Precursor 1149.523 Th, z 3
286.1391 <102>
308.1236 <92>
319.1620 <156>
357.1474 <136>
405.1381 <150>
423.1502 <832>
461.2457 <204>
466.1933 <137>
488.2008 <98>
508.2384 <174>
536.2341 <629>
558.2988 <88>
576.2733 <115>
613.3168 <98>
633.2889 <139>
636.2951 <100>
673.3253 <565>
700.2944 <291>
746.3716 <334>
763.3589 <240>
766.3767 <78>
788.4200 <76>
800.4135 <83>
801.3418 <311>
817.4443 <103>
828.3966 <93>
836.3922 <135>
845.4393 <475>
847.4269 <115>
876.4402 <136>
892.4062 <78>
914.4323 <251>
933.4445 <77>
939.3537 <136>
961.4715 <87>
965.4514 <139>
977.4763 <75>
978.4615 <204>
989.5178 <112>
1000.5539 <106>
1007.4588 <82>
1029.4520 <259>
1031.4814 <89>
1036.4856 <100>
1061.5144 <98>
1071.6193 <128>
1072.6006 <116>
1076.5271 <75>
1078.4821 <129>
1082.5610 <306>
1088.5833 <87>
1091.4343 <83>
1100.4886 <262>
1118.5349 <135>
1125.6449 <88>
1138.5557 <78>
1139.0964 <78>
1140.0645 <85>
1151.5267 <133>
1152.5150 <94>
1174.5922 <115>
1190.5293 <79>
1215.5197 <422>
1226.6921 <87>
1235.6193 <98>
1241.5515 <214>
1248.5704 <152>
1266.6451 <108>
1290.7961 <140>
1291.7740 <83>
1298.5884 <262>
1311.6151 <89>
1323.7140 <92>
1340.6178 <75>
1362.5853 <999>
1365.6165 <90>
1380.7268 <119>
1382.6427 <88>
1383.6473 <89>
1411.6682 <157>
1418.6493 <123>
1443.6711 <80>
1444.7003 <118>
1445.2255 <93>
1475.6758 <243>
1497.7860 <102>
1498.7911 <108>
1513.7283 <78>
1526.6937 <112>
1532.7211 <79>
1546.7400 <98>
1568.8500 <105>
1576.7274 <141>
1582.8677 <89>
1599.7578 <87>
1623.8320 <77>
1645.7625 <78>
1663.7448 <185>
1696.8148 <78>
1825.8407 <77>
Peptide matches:
- (+57.02)-YSDLPLVSTDYAGTNESTIFDADLTYAM(+15.99)GDK | 75%
Precursor neutral mass: 3445.547 Da
Fragment ions: y3 (319.1620), y4 (466.1933), y6 (700.2944), y7 (801.3418), y8 (914.4323), y9 (1029.4520), y10 (1100.4886), y11 (1215.5197), y12 (1362.5853), y13 (1475.6758), y14 (1576.7274), y15 (1663.7448), b2 (308.1236), b3 (423.1502), b4 (536.2341), b5 (633.2889), b6 (746.3716), b7 (845.4393), b11 (1311.6151), b12 (1382.6427), y6-CH4SO (636.2951), y9-CH4SO (965.4514), y10-CH4SO (1036.4856), y11-CH4SO (1151.5267), y12-CH4SO (1298.5884), y13-CH4SO (1411.6682), y15-CH4SO (1599.7578), b3-H2O (405.1381), a4 (508.2384), a7 (817.4443), internal PLVSTD (613.3168), b12 M+1 (1383.6473)

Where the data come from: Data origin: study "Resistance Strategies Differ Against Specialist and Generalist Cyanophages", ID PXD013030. Recorded for this sample: organism: Synechococcus; treatment: uninfected. Protein digestion was performed with trypsin. The instrument was Q Exactive, and the fragmentation method was HCD.